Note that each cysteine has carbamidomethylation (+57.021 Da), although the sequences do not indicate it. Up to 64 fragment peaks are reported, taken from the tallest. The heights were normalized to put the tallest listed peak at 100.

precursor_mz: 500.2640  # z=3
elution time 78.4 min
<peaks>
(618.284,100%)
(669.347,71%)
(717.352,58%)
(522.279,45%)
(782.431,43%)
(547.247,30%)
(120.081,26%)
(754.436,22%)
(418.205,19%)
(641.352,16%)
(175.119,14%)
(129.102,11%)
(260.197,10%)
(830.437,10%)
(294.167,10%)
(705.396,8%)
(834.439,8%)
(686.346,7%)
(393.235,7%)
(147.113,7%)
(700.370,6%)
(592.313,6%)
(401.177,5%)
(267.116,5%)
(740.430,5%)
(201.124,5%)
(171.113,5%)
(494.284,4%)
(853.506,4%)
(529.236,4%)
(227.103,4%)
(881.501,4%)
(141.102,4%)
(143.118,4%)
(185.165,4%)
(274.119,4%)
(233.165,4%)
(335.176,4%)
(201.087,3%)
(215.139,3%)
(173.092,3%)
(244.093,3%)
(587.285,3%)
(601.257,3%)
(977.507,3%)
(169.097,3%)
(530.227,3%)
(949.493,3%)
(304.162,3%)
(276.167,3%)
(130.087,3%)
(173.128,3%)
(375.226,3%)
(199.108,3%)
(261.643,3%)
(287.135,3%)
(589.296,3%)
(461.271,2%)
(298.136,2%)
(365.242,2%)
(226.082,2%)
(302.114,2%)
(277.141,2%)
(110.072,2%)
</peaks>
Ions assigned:
  175.12 y1+ +R
  304.16 y2+ +E
  418.21 y3+ +N
  547.25 y4+ +E
  618.28 y5+ +A
  717.35 y6+ +V
  830.44 y7+ +L
  977.51 y8+ +F
  294.17 b2+ +RH
  393.24 b3+ +V
  522.28 b4+ +E
  261.64 b4++
  669.35 b5+ +F
  335.18 b5++
  782.43 b6+ +L
  881.50 b7+ +V
  287.14 y2-NH3+
  401.18 y3-NH3+
  529.24 y4-H2O+
  601.26 y5-NH3+
  277.14 b2-NH3+
  375.23 b3-H2O+
  365.24 a3+
  494.28 a4+
  641.35 a5+
  754.44 a6+
  853.51 a7+
  143.12 VA-CO internal
  171.11 VA internal
  173.09 AE-CO internal
  201.09 AE internal
  226.08 EN-H2O internal
  244.09 EN internal
  110.07 imm H
  120.08 imm F
Best hit: RHVEFLVAENER, 99%
Chemical formula: C65H103N21O20
Theoretical neutral mass: 1497.7688 Da
Precursor error: +0.9 ppm
Share of listed intensity explained: 80%
Cleavages seen: 10 of 11
Organism: Homo sapiens
Measured neutral mass: 1497.770 Da
Order taken from the database: R1-H2

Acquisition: Species of origin: Homo sapiens. Experimental condition: strain: HEK293T; material: cells; method: Q Exactive, data-dependent MS/MS. The sample was digested using trypsin. The spectra were recorded with HCD fragmentation.